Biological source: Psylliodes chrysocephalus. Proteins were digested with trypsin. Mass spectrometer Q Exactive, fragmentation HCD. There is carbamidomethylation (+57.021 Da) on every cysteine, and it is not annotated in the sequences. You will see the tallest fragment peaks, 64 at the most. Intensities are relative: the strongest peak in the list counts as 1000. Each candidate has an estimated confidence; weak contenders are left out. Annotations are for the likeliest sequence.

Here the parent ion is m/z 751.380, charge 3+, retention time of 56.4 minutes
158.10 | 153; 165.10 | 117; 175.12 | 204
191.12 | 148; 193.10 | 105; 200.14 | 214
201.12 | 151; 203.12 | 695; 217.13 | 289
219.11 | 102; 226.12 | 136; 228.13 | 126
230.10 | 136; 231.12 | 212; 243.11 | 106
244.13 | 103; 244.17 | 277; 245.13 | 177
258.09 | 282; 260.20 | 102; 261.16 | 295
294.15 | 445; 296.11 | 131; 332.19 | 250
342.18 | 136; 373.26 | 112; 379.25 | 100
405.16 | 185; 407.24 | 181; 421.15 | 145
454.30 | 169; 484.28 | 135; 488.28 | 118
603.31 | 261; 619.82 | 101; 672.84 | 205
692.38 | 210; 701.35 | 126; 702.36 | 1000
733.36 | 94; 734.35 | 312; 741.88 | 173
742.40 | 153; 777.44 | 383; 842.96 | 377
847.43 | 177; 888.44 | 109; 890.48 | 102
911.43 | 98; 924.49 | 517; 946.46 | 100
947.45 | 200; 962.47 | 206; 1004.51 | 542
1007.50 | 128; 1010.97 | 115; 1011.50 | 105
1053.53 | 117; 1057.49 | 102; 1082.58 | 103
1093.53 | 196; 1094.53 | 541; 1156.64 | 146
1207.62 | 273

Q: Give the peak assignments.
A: 217.13 a2 | 244.13 y2-NH3 | 245.13 b2 | 261.16 y2 | 332.19 y3 | 405.16 b3 | 421.15 int(PCY) | 702.36 y18^3 | 777.44 y14^2 | 842.96 y15^2 | 911.43 b15^2 | 924.49 y16^2 | 1004.51 y17^2 | 1156.64 y10

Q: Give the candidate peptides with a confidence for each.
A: FPCYMGINIPTREELVANK [0.99]